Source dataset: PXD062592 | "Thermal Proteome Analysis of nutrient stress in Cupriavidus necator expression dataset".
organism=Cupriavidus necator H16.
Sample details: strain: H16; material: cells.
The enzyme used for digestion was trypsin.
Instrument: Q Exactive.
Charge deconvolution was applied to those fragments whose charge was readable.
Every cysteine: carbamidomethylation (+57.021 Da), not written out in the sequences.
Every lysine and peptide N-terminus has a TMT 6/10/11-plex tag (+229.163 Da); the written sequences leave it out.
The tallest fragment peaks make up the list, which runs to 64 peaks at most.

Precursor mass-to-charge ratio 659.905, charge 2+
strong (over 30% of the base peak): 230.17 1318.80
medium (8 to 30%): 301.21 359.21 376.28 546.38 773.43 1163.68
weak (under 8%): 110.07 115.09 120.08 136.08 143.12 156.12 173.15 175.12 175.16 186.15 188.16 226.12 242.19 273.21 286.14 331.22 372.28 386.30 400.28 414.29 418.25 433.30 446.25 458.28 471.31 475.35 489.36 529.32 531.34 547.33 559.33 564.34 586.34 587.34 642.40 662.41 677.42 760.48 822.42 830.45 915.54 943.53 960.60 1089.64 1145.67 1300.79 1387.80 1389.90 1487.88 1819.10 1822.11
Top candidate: ESLVDGIK
Probability correct: 0.99
Modifications: only the fixed ones; Share of listed intensity explained: 67%; Source protein: Adenosylhomocysteinase (ahcY, Q0KF25); Residues: 237-244; Protein's organism: Cupriavidus necator; Precursor neutral mass: 1317.795 Da
Assigned peaks:
1318.80 precursor
230.17 tag ion
546.38 y3
376.28 y1
773.43 b5
359.21 b1
446.25 b2
559.33 b3
331.22 a1
830.45 b6
960.60 y7
760.48 y5
489.36 y2
531.34 a3
943.53 b7
418.25 a2
915.54 a7
286.14 internal DGI